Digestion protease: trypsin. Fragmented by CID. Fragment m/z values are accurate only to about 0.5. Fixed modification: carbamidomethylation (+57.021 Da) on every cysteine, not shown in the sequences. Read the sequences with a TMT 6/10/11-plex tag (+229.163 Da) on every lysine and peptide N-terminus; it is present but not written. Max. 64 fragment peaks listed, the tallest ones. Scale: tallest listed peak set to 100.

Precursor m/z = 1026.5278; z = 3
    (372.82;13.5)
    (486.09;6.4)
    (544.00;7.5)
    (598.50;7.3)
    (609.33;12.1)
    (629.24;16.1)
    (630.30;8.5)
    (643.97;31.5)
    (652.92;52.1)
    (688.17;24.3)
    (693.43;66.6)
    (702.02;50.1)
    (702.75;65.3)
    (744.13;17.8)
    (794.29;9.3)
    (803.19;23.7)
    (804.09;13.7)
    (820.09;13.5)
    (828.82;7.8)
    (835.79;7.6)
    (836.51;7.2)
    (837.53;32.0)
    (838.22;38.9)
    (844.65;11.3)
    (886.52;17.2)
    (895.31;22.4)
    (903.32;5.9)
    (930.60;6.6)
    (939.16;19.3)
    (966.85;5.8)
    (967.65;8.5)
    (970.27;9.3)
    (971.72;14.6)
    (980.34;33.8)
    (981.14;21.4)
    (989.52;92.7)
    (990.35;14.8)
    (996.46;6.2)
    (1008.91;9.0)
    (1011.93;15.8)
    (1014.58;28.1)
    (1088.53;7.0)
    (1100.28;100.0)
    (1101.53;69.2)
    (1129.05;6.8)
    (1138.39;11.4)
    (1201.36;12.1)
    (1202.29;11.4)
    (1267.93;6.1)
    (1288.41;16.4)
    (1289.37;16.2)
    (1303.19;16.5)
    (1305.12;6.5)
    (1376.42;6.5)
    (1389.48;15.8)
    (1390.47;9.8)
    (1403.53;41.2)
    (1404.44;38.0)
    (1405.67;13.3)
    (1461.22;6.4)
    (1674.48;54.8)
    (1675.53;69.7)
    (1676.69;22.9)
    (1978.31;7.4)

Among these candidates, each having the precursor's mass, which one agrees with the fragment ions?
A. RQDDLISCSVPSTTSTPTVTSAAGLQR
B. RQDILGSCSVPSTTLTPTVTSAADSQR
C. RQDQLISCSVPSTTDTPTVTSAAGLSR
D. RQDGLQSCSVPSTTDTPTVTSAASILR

A, that is, RQDDLISCSVPSTTSTPTVTSAAGLQR.

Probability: 99%
Peak identities: 372.82: b4^2, 486.09: a2, 544.00: y5, 609.33: b8^2, 629.24: b3, 630.30: b3 13C, 652.92: b9^2, 702.02: y7, 702.75: b10^2, 744.13: b4, 794.29: b12^2, 803.19: y8, 804.09: y8 13C, 828.82: y17-H2O^2, 835.79: b13-H2O^2, 838.22: y17^2, 844.65: b13^2, 895.31: b14^2, 939.16: b15^2, 970.27: b6, 980.34: b16-H2O^2, 989.52: b16^2, 1088.53: b18^2, 1100.28: y11, 1129.05: b19-H2O^2, 1138.39: b19^2, 1201.36: y12, 1202.29: y12 13C, 1267.93: b22^2, 1288.41: y13, 1289.37: y13 13C, 1303.19: b23^2, 1389.48: y14, 1390.47: y14 13C, 1403.53: b10, 1404.44: b10 13C, 1674.48: y17, 1675.53: y17 13C